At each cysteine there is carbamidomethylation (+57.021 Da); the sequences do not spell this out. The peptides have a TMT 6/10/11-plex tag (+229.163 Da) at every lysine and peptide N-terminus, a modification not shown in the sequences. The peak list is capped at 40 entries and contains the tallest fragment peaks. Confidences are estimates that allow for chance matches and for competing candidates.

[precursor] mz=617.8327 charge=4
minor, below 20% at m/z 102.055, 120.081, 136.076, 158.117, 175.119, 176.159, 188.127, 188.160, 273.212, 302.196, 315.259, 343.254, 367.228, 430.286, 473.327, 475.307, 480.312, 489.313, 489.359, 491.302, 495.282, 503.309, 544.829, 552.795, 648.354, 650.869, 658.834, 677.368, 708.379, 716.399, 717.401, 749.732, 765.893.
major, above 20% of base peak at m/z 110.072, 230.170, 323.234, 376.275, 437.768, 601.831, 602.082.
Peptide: LSW[Dioxidation]KM[Oxidation]PDDDGGDRIK, 0.90
Modified residues: dioxidation on W3 and oxidation on M5; Formula: C98[13C]12H177N24[15N]3O34S; Calculated mass: 2467.2986 Da; Mass error: +1.3 ppm; Order not shown by the fragments: P6-D7, G10-D12
Matched peaks: 376.275 is y1 | 489.359 is y2 | 323.234 is y3^2 | 437.768 is y6^2 | 495.282 is y7^2 | 552.795 is y8^2 | 658.834 is y10^2 | 343.254 is b1 | 430.286 is b2 | 648.354 is b3 | 503.309 is b4^2 | 315.259 is a1 | 601.831 is parent-CH4SO^4 | 230.170 is cleaved tag | 602.082 is parent-CH4SO^4 iso1

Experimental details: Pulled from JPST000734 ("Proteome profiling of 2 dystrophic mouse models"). The sample under study is from Mus musculus. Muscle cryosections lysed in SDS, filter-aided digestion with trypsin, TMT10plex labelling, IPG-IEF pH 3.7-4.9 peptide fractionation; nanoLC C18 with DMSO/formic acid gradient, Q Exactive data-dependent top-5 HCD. Recorded for this sample: strain: C57BL/6 background; material: tibialis anterior muscle; health: mixed: healthy and Duchenne muscular dystrophy models; multiplexed genotypes: wild type, mdx, mdx52 (3 mice each); fraction: IEF fraction 59. Digestion of the proteins employed trypsin. Mass spectrometer: Q Exactive. Fragmentation method: HCD.